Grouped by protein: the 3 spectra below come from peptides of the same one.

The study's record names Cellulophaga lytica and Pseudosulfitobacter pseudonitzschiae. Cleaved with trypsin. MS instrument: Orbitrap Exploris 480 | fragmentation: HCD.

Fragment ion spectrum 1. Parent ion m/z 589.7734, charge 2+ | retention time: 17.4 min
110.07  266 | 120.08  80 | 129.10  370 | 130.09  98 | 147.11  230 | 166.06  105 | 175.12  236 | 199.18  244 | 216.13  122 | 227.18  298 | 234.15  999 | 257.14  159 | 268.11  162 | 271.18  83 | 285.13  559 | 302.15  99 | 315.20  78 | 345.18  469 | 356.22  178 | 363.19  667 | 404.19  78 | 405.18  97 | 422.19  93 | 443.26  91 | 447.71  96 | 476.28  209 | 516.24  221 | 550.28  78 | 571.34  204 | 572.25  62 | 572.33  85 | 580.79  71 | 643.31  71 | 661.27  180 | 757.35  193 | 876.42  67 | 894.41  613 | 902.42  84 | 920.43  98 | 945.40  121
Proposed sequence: FHHNFFDSK (prob. 99%)
What each peak is: y1 = 147.11, y2 = 234.15, y5 = 643.31, y6 = 757.35, y7 = 894.41, y7++ = 447.71, y8++ = 516.24, b2 = 285.13, b3 = 422.19, b7 = 945.40, y1-H2O = 129.10, y1-NH3 = 130.09, y2-H2O = 216.13, b3-H2O = 404.19, a2 = 257.14, imm(H) = 110.07, imm(F) = 120.08

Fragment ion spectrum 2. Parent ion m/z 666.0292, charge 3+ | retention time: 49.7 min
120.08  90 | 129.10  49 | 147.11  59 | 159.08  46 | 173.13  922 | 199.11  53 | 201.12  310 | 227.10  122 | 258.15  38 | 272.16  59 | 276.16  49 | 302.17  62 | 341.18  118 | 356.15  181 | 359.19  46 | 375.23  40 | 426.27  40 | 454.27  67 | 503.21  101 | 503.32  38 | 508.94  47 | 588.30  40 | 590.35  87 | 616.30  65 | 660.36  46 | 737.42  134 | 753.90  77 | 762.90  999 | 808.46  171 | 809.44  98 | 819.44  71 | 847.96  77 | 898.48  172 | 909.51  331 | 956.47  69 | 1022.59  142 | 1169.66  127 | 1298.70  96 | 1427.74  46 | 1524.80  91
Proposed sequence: SLTGLPEEFLTAFSKVEK (prob. 99%)
What each peak is: y1 = 147.11, y2 = 276.16, y3 = 375.23, y4 = 503.32, y5 = 590.35, y6 = 737.42, y7 = 808.46, y8 = 909.51, y9 = 1022.59, y10 = 1169.66, y11 = 1298.70, y12 = 1427.74, y13 = 1524.80, y13++ = 762.90, y14++ = 819.44, y15++ = 847.96, y16++ = 898.48, b2 = 201.12, b3 = 302.17, b4 = 359.19, y1-H2O = 129.10, y2-H2O = 258.15, y13-H2O++ = 753.90, b4-H2O = 341.18, b5-H2O = 454.27, b9-H2O = 956.47, a2 = 173.13, precursor-NH3+++ = 660.36, internal TG = 159.08, internal PE-CO = 199.11, internal PE = 227.10, internal LTG = 272.16, internal PEE = 356.15, internal PEEF = 503.21, internal PEEFL = 616.30, imm(F) = 120.08

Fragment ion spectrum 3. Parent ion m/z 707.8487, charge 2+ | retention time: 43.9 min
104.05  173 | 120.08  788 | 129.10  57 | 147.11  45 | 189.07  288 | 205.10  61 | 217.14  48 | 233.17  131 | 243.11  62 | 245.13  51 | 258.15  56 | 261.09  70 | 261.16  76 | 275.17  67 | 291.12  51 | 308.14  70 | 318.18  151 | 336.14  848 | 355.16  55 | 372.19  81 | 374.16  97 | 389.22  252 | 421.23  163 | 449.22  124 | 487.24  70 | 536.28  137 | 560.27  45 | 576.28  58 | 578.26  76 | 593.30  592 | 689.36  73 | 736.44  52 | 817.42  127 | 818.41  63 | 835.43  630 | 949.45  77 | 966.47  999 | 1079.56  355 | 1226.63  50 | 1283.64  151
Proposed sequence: MGFLMELGFNQK (prob. 99%)
What each peak is: y1 = 147.11, y2 = 275.17, y3 = 389.22, y4 = 536.28, y5 = 593.30, y7 = 835.43, y8 = 966.47, y9 = 1079.56, y10 = 1226.63, y11 = 1283.64, b2 = 189.07, b3 = 336.14, b4 = 449.22, y1-H2O = 129.10, y2-NH3 = 258.15, y3-NH3 = 372.19, y5-NH3 = 576.28, y6-NH3 = 689.36, y7-H2O = 817.42, y7-NH3 = 818.41, y8-NH3 = 949.45, a3 = 308.14, a4 = 421.23, internal GF = 205.10, internal LM-CO = 217.14, internal FL-CO = 233.17, internal NQ = 243.11, internal LM = 245.13, internal ME = 261.09, internal FL = 261.16, internal GFL = 318.18, imm(M) = 104.05, imm(F) = 120.08

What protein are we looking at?
Thioesterase-like protein (Celly_1060, F0RET4, Cellulophaga lytica).

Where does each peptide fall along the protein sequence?
MGFLMELGFNQK (33-44), FHHNFFDSK (90-98), SLTGLPEEFLTAFSKVEK (118-135).

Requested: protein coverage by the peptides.
The coverage comes to 39 of 159 residues, or 25%.